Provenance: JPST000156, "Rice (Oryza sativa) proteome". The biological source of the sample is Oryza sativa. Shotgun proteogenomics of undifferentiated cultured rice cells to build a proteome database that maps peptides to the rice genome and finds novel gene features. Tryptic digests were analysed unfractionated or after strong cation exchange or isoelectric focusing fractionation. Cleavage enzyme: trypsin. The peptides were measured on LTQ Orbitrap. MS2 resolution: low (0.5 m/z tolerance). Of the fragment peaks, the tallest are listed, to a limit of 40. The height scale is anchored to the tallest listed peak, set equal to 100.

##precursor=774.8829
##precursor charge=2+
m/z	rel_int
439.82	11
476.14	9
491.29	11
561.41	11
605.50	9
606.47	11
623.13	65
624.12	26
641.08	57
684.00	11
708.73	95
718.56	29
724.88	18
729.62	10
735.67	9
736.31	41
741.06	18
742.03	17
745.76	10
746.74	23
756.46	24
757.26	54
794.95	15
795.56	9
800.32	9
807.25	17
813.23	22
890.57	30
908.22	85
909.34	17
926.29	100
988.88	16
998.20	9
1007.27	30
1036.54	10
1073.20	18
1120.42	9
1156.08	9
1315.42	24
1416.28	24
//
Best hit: AANGDIVTAIM[+15.9949]ELTN, high, 99%
Mass error: +0.7 ppm | Bond coverage: 9 of 14 | Protein's organism: Oryza sativa | Observed mass: 1547.751 Da
Ion assignments: 926.29 -> b10, 908.22 -> y8, 623.13 -> y5, 641.08 -> b7, 736.31 -> y6, 1007.27 -> y9, 1416.28 -> b14, 1315.42 -> b13, 813.23 -> b9, 1073.20 -> b11, 807.25 -> y7, 476.14 -> y4, 1120.42 -> y10